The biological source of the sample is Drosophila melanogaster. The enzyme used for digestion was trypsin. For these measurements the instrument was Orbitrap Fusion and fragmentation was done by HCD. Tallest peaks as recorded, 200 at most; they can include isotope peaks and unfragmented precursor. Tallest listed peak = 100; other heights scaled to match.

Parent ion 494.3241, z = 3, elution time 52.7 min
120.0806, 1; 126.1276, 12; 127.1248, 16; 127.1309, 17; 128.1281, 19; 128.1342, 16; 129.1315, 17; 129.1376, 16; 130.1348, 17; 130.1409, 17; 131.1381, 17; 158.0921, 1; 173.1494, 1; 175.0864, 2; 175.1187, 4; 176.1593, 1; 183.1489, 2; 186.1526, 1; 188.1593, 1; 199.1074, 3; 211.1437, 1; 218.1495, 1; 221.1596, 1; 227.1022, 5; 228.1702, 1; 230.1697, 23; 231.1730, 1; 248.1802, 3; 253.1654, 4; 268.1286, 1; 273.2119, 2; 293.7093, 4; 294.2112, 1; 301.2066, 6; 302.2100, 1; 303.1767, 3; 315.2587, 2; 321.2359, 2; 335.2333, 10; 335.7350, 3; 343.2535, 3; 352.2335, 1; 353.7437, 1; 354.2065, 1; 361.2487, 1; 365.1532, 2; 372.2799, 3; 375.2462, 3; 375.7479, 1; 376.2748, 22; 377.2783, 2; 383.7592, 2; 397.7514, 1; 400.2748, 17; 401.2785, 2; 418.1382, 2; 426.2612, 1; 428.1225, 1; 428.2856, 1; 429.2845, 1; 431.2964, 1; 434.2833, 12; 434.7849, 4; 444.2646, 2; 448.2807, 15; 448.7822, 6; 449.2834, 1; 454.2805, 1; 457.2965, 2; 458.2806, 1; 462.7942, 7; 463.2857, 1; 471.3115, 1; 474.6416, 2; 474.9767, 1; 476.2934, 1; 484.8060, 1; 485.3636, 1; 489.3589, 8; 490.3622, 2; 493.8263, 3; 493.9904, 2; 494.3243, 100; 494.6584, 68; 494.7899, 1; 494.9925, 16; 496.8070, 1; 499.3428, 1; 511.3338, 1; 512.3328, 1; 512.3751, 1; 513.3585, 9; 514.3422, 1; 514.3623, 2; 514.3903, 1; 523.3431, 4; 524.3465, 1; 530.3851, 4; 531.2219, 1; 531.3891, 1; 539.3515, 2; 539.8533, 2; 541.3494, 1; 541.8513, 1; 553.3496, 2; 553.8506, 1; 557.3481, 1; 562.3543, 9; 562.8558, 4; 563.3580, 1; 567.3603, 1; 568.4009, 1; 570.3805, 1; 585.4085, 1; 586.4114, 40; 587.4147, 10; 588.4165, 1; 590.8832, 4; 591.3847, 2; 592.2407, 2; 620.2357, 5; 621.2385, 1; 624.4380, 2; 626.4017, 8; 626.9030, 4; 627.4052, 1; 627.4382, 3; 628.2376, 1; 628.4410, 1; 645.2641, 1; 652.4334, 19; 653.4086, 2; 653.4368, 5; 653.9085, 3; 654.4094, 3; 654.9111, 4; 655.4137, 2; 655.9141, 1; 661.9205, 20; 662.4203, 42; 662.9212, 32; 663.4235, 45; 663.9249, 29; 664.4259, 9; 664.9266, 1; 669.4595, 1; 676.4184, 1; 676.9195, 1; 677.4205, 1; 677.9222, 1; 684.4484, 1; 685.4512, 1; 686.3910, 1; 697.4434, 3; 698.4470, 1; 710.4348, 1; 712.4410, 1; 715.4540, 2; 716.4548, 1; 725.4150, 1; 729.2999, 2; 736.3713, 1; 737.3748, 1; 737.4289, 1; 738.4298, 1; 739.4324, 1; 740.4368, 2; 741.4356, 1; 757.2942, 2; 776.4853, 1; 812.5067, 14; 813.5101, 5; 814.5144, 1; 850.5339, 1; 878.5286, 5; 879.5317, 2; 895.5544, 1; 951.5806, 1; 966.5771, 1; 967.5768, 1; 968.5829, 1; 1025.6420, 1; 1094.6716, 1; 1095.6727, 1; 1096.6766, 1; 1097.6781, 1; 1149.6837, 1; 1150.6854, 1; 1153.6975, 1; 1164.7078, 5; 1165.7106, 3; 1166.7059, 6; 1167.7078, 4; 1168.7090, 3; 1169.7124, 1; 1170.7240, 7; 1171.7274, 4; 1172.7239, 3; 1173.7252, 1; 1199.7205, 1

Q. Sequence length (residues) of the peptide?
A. The peptide is 9 residues long.

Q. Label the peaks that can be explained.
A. 126.1276 = tag reporter, 127.1248 = tag reporter, 127.1309 = tag reporter, 128.1281 = tag reporter, 128.1342 = tag reporter, 129.1315 = tag reporter, 129.1376 = tag reporter, 130.1348 = tag reporter, 130.1409 = tag reporter, 131.1381 = tag reporter, 230.1697 = cleaved tag, 231.1730 = cleaved tag M+1, 273.2119 = a1, 293.7093 = y3(2+), 294.2112 = y3(2+) M+1, 301.2066 = b1, 302.2100 = b1 M+1, 335.2333 = b4(2+), 335.7350 = b4(2+) M+1, 372.2799 = a2, 375.2462 = b5-NH3(2+), 375.7479 = b5-NH3(2+) M+1, 376.2748 = y1, 377.2783 = y1 M+1, 383.7592 = b5(2+), 397.7514 = y5-H2O(2+), 400.2748 = b2, 401.2785 = b2 M+1, 448.2807 = b6(2+), 448.7822 = b6(2+) M+1, 449.2834 = b6(2+) M+2, 476.2934 = y6-NH3(2+), 484.8060 = y6(2+), 485.3636 = a3, 489.3589 = y2, 490.3622 = y2 M+1, 494.3243 = p(3+), 494.6584 = p(3+) M+1, 494.9925 = p(3+) M+2, 496.8070 = b7(2+), 513.3585 = b3, 514.3623 = b3 M+1, 541.3494 = y7(2+), 541.8513 = y7(2+) M+1, 553.3496 = b8(2+), 553.8506 = b8(2+) M+1, 568.4009 = y3-H2O, 586.4114 = y3, 587.4147 = y3 M+1, 588.4165 = y3 M+2, 590.8832 = y8(2+), 591.3847 = y8(2+) M+1, 652.4334 = b4-NH3, 653.4368 = b4-NH3 M+1, 669.4595 = b4, 697.4434 = y4-H2O, 698.4470 = y4-H2O M+1, 715.4540 = y4, 716.4548 = y4 M+1, 812.5067 = y5, 813.5101 = y5 M+1, 814.5144 = y5 M+2, 878.5286 = b6-NH3, 879.5317 = b6-NH3 M+1, 895.5544 = b6, 951.5806 = y6-NH3

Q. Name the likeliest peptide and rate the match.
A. [TMT6plex]-AVLRPEPLK[TMT6plex] (0.99)

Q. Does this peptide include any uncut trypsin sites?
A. None were missed.

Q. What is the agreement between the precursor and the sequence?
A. Theoretical m/z = 494.3254, thus error = -2.6 ppm.